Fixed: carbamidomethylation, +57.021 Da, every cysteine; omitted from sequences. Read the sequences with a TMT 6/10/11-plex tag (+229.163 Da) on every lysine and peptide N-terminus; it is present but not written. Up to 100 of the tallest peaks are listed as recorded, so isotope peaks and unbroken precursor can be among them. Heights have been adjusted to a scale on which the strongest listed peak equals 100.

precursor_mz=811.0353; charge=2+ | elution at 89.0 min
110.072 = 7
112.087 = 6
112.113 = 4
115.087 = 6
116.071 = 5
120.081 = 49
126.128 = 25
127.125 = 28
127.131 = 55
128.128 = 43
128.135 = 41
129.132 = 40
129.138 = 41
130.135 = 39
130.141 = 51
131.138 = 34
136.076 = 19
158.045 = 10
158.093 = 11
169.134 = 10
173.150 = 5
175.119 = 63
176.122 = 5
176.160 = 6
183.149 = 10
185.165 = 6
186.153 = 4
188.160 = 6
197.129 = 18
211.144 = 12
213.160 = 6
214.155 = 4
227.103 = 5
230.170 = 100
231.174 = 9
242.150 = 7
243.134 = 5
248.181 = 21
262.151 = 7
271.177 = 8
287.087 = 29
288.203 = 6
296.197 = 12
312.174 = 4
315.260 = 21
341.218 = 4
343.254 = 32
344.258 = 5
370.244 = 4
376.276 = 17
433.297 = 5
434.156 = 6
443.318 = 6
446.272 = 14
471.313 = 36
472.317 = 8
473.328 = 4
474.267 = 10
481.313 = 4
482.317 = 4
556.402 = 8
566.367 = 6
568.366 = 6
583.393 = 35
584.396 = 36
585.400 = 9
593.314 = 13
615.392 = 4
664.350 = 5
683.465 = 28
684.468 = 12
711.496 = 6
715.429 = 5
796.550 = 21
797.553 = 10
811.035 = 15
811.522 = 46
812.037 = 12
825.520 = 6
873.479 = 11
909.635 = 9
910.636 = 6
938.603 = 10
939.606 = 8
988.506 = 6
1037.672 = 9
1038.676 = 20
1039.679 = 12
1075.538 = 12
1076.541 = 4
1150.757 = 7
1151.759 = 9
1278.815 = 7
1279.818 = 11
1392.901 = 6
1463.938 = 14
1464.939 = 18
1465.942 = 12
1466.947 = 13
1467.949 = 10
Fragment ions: y1 (175.119) | y2 (288.203) | y5 (583.393) | y7 (825.520) | y8 (938.603) | y9 (1037.672) | y10 (1150.757) | y11 (1278.815) | b1 (343.254) | b2 (471.313) | b3 (584.396) | b4 (683.465) | b5 (796.550) | b6 (909.635) | b7 (1038.676) | y1-NH3 (158.093) | y2-NH3 (271.177) | y3-NH3 (370.244) | y5-NH3 (566.367) | a1 (315.260) | a2 (443.318) | a3 (556.402) | parent²⁺ (811.035) | internal PVV (296.197) | internal QLV (341.218) | R-NH3 immonium (112.087) | whole tag (230.170) | tag reporter (126.128) | tag reporter (127.125) | tag reporter (127.131) | tag reporter (128.128) | tag reporter (128.135) | tag reporter (129.132) | tag reporter (129.138) | tag reporter (130.135) | tag reporter (130.141) | tag reporter (131.138) | y1 isotope (176.122) | whole tag isotope (231.174) | b1 isotope (344.258) | b2 isotope (472.317) | b3 isotope (585.400) | b4 isotope (684.468) | b5 isotope (797.553) | b6 isotope (910.636) | y8 isotope (939.606) | b7 isotope (1039.679) | y10 isotope (1151.759) | y11 isotope (1279.818)
Rank 1: LQLVIIEPVVIR, 99%
Molecular formula: C74[13C]4H138N17[15N]O18 | Error: +1.2 ppm | Taxon: Synechococcus elongatus | Order not fixed by the main ion series: P8-V10

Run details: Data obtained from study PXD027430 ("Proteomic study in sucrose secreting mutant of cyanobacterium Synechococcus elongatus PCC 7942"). The material is from Synechococcus elongatus PCC 7942 = FACHB-805. Experimental condition: strain: PCC 7942. The protein sample was treated with trypsin for digestion. The spectra were recorded on Q Exactive HF.